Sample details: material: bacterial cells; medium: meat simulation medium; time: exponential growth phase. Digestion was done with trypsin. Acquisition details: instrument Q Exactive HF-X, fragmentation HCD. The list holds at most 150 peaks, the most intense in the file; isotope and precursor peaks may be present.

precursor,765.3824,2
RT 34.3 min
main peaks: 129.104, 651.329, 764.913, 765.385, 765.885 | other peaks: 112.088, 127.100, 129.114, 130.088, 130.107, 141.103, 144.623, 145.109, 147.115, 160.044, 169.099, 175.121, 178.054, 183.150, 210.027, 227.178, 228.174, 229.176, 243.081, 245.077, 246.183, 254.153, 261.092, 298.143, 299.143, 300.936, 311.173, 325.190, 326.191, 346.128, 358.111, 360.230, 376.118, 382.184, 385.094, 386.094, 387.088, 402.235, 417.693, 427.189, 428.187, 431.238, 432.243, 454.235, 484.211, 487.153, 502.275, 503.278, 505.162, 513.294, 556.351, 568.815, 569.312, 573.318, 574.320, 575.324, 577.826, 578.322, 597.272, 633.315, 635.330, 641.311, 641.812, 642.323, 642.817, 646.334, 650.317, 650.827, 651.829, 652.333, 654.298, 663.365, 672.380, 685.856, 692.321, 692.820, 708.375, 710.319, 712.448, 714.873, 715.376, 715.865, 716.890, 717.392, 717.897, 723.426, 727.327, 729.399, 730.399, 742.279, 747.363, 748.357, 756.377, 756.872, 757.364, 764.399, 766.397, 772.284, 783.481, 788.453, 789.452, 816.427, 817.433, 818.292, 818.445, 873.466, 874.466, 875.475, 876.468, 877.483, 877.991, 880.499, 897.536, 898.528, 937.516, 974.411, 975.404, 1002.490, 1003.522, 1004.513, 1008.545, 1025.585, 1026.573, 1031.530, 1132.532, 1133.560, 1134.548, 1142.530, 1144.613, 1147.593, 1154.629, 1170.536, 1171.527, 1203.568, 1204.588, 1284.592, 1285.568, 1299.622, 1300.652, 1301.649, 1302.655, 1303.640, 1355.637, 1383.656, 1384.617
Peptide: [Formyl]-MTDEQNARPVNVK
Assignment confidence: 0.80
Alternative assignments: MT[Formyl]DEQNARPVNVK, probability 0.05
Localization is not certain.
Organism: Leuconostoc gelidum
Explained peaks, assuming the first: 112.09 [imm. R-NH3] | 129.10 [y1-H2O] | 129.11 [imm. R] | 130.09 [y1-NH3] | 130.11 [y1-H2O 13C] | 147.12 [y1] | 160.04 [b1] | 228.17 [y2-H2O] | 229.18 [y2-H2O 13C] | 243.08 [b2-H2O] | 246.18 [y2] | 261.09 [b2] | 358.11 [b3-H2O] | 360.23 [y3] | 376.12 [b3] | 487.15 [b4-H2O] | 505.16 [b4] | 513.29 [y9++] | 556.35 [y5] | 568.82 [y10-H2O++] | 569.31 [y10-H2O++ 13C] | 577.83 [y10++] | 578.32 [y10++ 13C] | 635.33 [y11++] | 685.86 [y12++] | 692.32 [b12++] | 692.82 [b12++ 13C] | 712.45 [y6] | 756.38 [prec-H2O++] | 756.87 [prec-NH3++] | 783.48 [y7] | 818.29 [b7] | 880.50 [y8-NH3] | 897.54 [y8] | 974.41 [b8] | 1025.59 [y9] | 1142.53 [a10] | 1154.63 [y10] | 1170.54 [b10] | 1284.59 [b11] | 1383.66 [b12]